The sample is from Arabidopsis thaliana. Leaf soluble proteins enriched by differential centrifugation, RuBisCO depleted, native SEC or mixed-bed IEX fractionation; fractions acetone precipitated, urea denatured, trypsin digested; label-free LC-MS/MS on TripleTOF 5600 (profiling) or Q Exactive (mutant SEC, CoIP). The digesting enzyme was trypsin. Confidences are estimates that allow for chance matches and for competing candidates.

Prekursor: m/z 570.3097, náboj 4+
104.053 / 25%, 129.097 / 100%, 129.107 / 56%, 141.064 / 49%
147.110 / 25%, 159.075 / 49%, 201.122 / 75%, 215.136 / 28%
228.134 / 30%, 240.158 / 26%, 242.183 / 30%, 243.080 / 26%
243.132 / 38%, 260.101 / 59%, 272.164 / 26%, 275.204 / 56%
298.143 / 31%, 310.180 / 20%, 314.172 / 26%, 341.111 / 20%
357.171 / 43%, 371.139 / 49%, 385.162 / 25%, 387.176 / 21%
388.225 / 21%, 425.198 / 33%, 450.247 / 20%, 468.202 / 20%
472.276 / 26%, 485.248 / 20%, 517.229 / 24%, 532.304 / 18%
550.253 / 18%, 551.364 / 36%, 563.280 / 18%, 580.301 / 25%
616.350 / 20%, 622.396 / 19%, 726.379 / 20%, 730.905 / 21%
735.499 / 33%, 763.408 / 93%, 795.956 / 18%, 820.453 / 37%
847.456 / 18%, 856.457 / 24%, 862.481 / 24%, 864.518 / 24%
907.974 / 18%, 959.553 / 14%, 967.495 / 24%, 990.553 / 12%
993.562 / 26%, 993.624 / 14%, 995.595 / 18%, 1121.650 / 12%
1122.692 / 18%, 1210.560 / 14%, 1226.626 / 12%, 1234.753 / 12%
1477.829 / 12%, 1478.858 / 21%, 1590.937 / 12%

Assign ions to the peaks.
y1+ +K	147.110
y2+ +K	275.204
y4+ +YL	551.364
y5+ +A	622.396
y7+ +EL	864.518
y8+ +E	993.562
y9+ +K	1121.650
y10+ +L	1234.753
y12+ +EN	1477.829
y13+ +I	1590.937
y13++	795.956
y12-NH3++	730.905
a2+	159.075
a3+	272.164
int(ELA)	314.172
immonium M	104.053

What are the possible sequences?
#1 ADLEMQIENLKEELAYLKK	secure, 99%

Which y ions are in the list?
y1, y2, y4, y5, y7, y8, y9, y10, y12 and y13.